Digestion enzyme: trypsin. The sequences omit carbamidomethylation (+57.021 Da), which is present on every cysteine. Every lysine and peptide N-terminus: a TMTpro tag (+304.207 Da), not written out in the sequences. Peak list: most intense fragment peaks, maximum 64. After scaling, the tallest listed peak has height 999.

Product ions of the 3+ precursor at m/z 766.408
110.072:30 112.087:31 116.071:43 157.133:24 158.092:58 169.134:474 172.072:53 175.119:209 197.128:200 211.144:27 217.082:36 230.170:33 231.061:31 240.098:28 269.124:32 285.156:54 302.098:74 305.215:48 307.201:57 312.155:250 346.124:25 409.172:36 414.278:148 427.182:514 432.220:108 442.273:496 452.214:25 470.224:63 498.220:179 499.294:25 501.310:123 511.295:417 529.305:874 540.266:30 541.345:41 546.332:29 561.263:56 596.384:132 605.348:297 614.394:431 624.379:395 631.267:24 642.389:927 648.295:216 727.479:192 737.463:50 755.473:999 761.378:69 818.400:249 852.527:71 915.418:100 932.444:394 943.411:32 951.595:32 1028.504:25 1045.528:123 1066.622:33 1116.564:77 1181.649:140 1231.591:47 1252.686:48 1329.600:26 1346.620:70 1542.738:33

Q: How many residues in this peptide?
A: It has 18 residues.

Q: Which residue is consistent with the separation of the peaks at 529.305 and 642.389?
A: A residue mass of 113.084, that of leucine or isoleucine (L/I), matches the observed gap of 113.084.

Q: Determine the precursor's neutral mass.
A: 2296.202 Da, i.e. (m/z − 1.00728) × 3.

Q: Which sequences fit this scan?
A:
1. HSLLPVDDAINGLSEEQR | 0.99

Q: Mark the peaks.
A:
y1+: 175.119
y3+: 432.220
y4+: 561.263
y5+: 648.295
y6+: 761.378
y7+: 818.400
y8+: 932.444
y9+: 1045.528
y10+: 1116.564
y11+: 1231.591
y12+: 1346.620
y14+: 1542.738
b1+: 442.273
b2+: 529.305
b3+: 642.389
b4+: 755.473
b5+: 852.527
b6+: 951.595
b7+: 1066.622
b8+: 1181.649
b9+: 1252.686
y1-NH3+: 158.092
y5-NH3+: 631.267
y8-NH3+: 915.418
y9-NH3+: 1028.504
y12-NH3+: 1329.600
b2-H2O+: 511.295
b3-H2O+: 624.379
b4-H2O+: 737.463
a1+: 414.278
a2+: 501.310
a3+: 614.394
a4+: 727.479
internal PV-CO: 169.134
internal NG: 172.072
internal PV: 197.128
internal LP: 211.144
internal SE: 217.082
internal DD: 231.061
internal ING: 285.156
internal DDA: 302.098
internal PVD: 312.155
internal SEE: 346.124
internal PVDD: 427.182
internal PVDDA: 498.220
imm(H): 110.072
imm(R-NH3): 112.087
whole tag: 305.215

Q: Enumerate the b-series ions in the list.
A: b1, b2, b3, b4, b5, b6, b7, b8 and b9.

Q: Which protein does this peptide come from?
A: Isovaleryl-CoA dehydrogenase, mitochondrial (IVD, P26440), residues 33 to 50.

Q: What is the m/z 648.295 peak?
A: m/z 648.295 is identified as y5+, representing the last 5 residues (SEEQR), charge 1+.